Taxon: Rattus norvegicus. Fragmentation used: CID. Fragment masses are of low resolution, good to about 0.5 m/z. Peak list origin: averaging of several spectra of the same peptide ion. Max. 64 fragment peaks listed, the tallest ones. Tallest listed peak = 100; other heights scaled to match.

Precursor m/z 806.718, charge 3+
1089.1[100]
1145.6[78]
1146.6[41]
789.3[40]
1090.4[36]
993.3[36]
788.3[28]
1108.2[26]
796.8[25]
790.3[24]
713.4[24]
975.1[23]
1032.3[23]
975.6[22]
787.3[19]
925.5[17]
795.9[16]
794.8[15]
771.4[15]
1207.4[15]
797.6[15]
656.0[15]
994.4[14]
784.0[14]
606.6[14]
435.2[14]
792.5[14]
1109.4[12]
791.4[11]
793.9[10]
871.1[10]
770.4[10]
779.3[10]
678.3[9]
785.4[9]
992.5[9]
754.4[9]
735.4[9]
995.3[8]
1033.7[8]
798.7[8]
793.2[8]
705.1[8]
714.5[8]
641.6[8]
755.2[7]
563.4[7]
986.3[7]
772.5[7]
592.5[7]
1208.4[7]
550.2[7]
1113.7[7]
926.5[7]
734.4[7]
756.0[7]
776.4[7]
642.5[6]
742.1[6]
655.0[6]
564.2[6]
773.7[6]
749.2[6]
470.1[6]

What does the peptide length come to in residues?
It contains 19 residues.

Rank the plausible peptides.
KIIDVVQDHYVDWEQDMER
Chance of being right: 99%
Other candidates: none close

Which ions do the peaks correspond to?
y3 435.2, y4 550.2, y5 678.3, y7 993.3, y8 1108.2, y9 1207.4, y11^2+ 754.4, y14^2+ 925.5, y15^2+ 975.1, y16^2+ 1032.3, y17^2+ 1089.1, y18^2+ 1145.6, b4 470.1, b10^2+ 606.6, b11^2+ 656.0, b12^2+ 713.4, b14^2+ 871.1, b16^2+ 992.5, y6-H2O 789.3, y8-H2O 1090.4, b7-NH3 779.3, y6-H2O 13C 790.3, y7 13C 994.4, y9 13C 1208.4